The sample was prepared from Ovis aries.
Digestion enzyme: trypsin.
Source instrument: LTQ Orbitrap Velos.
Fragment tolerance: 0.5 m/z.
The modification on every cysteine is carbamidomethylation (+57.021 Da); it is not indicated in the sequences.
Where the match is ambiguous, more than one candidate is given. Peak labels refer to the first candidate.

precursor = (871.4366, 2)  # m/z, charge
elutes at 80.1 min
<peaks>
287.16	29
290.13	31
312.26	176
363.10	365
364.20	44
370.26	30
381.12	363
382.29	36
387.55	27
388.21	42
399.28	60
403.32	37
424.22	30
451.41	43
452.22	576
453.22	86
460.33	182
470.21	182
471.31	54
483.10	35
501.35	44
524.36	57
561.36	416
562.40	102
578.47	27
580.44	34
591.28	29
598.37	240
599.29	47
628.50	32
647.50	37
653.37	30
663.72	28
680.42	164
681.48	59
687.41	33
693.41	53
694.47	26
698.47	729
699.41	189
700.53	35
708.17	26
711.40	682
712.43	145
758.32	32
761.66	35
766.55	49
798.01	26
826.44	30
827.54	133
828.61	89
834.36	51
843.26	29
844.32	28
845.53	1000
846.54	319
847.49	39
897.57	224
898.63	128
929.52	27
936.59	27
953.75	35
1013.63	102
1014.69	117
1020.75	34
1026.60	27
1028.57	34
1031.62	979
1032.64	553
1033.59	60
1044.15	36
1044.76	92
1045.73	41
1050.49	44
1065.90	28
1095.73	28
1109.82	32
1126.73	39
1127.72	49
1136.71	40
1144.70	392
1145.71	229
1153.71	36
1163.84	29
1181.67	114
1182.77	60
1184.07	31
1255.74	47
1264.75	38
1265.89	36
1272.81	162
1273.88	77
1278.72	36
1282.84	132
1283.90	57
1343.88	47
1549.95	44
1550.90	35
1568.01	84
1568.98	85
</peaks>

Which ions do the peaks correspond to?
290.13 is y2 | 403.32 is y3 | 460.33 is y4 | 561.36 is y5 | 698.47 is y6 | 845.53 is y7 | 1031.62 is y8 | 1144.70 is y9 | 1272.81 is y10 | 1343.88 is y11 | 766.55 is y13++ | 312.26 is b3 | 399.28 is b4 | 470.21 is b5 | 598.37 is b6 | 711.40 is b7 | 897.57 is b8 | 1044.76 is b9 | 1181.67 is b10 | 1282.84 is b11 | 1568.01 is b14 | 680.42 is y6-H2O | 827.54 is y7-H2O | 1013.63 is y8-H2O | 1126.73 is y9-H2O | 1127.72 is y9-NH3 | 1255.74 is y10-NH3 | 452.22 is b5-H2O | 580.44 is b6-H2O | 693.41 is b7-H2O | 1026.60 is b9-H2O | 1264.75 is b11-H2O | 1153.71 is a10 | 471.31 is b5 13C | 562.40 is y5 13C | 599.29 is b6 13C | 699.41 is y6 13C | 712.43 is b7 13C | 828.61 is y7-H2O 13C | 846.54 is y7 13C | 898.63 is b8 13C | 1032.64 is y8 13C | 1045.73 is b9 13C | 1145.71 is y9 13C | 1182.77 is b10 13C | 1265.89 is b11-H2O 13C | 1273.88 is y10 13C | 1283.90 is b11 13C | 1568.98 is b14 13C

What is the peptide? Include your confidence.
(pyro)-QVTSAQLWFHTGLDR [confident, 99%]